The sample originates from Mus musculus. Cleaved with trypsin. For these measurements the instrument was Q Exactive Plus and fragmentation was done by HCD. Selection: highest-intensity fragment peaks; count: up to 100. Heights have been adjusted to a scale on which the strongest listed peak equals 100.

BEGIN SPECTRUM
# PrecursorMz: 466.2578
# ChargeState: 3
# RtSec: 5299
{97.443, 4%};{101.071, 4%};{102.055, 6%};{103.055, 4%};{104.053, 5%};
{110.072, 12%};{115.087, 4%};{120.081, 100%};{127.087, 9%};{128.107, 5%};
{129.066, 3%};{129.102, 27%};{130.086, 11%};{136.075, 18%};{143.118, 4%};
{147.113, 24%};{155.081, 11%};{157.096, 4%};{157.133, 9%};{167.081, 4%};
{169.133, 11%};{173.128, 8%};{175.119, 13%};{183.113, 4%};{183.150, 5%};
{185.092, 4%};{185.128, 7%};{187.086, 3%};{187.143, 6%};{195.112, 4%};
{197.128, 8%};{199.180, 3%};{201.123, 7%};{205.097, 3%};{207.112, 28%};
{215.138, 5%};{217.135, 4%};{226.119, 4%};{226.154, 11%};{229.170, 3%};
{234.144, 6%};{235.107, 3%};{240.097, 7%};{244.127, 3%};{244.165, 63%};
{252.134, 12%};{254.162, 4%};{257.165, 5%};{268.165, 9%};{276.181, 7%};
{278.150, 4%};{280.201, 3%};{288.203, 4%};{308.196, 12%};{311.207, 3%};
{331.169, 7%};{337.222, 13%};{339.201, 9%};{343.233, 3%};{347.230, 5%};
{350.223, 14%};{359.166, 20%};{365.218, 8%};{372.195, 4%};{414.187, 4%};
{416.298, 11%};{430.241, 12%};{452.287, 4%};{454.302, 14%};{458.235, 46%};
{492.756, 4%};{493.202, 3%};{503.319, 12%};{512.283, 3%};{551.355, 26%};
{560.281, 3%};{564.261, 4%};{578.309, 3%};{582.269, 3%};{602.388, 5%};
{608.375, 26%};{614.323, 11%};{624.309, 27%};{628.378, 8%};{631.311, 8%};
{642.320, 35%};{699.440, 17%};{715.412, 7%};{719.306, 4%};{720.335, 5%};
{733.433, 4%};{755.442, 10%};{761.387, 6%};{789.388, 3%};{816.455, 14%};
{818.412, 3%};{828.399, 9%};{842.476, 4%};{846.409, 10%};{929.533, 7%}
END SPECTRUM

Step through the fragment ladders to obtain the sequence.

Charge 3+ and m/z 466.2578 put the neutral mass of the precursor at 1395.752 Da.

y series from the C-terminal end, starting value H2O + H+ (19.018):
y1 147.113: +128.095 = K
y2 244.165: +97.052 = P
y4 454.302: +210.137 = a gap that could be L/I + P
y5 551.355: +97.053 = P
y6 608.375: +57.020 = G
y7 755.442: +147.067 = F
y8 842.476: +87.034 = S
Last y -> MH+ (whole peptide): 554.28 = residues not identified by this step

b series, reading in from the N-terminus, initial value a proton (1.007):
b? 359.166: +358.159 = residues not identified by this step
b? 458.235: +99.069 = V
b? 642.320: +184.085 = a gap that could be P + S
b? 789.388: +147.068 = F
b? 846.409: +57.021 = G

Given the precursor mass, the b ion at 458.235 and the y ion at 842.476 break bonds that are 97.06 apart: P

Partial sequence: <gap 358.159>VPSFGP<gap 210.137>PK.

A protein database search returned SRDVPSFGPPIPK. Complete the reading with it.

358.159 Da is SRD, whose residues add up to 358.160.
210.137 Da is PI, whose residues add up to 210.137.
The whole peptide comes to 1395.751 Da, against 1395.752 measured.

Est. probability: 0.99
Assignments:
- 147.113: y(1)
- 244.165: y(2)
- 454.302: y(4)
- 551.355: y(5)
- 276.181: y(5)++
- 608.375: y(6)
- 755.442: y(7)
- 842.476: y(8)
- 359.166: b(3)
- 458.235: b(4)
- 278.150: b(5)++
- 642.320: b(6)
- 789.388: b(7)
- 846.409: b(8)
- 129.102: y(1)-H2O
- 130.086: y(1)-NH3
- 226.154: y(2)-H2O
- 624.309: b(6)-H2O
- 828.399: b(8)-H2O
- 331.169: a(3)
- 430.241: a(4)
- 614.323: a(6)
- 818.412: a(8)
- 127.087: internal GP-CO
- 155.081: internal GP
- 157.096: internal PS-CO
- 167.081: internal PS-H2O
- 169.133: internal VP-CO
- 185.092: internal PS
- 195.112: internal PP
- 197.128: internal VP
- 205.097: internal FG
- 207.112: internal SF-CO
- 235.107: internal SF
- 252.134: internal GPP
- 308.196: internal PPI
- 365.218: internal GPPI
- 120.081: immonium F